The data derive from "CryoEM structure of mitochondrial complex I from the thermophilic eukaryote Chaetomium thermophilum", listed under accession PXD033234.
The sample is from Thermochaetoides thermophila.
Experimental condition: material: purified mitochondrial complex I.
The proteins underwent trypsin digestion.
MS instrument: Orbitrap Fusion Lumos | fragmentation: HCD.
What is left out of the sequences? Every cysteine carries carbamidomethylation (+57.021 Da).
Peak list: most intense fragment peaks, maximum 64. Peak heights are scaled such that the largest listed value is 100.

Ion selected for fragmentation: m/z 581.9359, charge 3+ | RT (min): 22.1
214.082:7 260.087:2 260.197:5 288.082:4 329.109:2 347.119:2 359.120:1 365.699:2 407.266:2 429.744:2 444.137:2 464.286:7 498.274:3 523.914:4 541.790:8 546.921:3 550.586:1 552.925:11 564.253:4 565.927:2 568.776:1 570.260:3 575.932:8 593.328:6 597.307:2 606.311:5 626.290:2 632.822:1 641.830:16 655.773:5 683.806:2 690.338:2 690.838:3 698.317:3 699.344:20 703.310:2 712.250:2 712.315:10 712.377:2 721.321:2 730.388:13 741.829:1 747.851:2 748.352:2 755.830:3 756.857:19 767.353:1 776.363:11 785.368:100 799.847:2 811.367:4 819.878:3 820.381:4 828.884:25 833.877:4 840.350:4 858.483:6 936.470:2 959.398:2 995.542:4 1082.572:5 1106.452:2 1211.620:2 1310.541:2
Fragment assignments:
- y2, 260.197
- y3, 407.266
- y4, 464.286
- y5, 593.328
- y6, 730.388
- y6^2, 365.699
- y7, 858.483
- y7^2, 429.744
- y8, 995.542
- y8^2, 498.274
- y9, 1082.572
- y9^2, 541.790
- y10, 1211.620
- y10^2, 606.311
- y11^2, 641.830
- y12^2, 699.344
- y13^2, 756.857
- y14^2, 785.368
- y14^3, 523.914
- y15^2, 828.884
- y15^3, 552.925
- b4, 347.119
- y6-H2O, 712.377
- y10-H2O^2, 597.307
- y11-H2O^2, 632.822
- y12-H2O^2, 690.338
- y13-H2O^2, 747.851
- y14-H2O^2, 776.363
- y15-H2O^2, 819.878
- b3-H2O, 214.082
- b4-H2O, 329.109
- b5-H2O, 444.137
- p-H2O^3, 575.932
- internal SGD, 260.087
- internal GDD, 288.082
- internal GDDA, 359.120
- y12-H2O^2 iso1, 690.838
- y13-H2O^2 iso1, 748.352
- y15-H2O^2 iso1, 820.381
Sequence: SSGDDAESHKHEGFLK (near certain)
Modifications: none | Calculated mass: 1742.7860 Da | Explained intensity: 83% | Backbone bonds with an ion: 14 of 15 | Protein match: DnaJ homolog 1, mitochondrial (CTHT_0030270, G0S3Q7) | Measured neutral mass: 1742.786 Da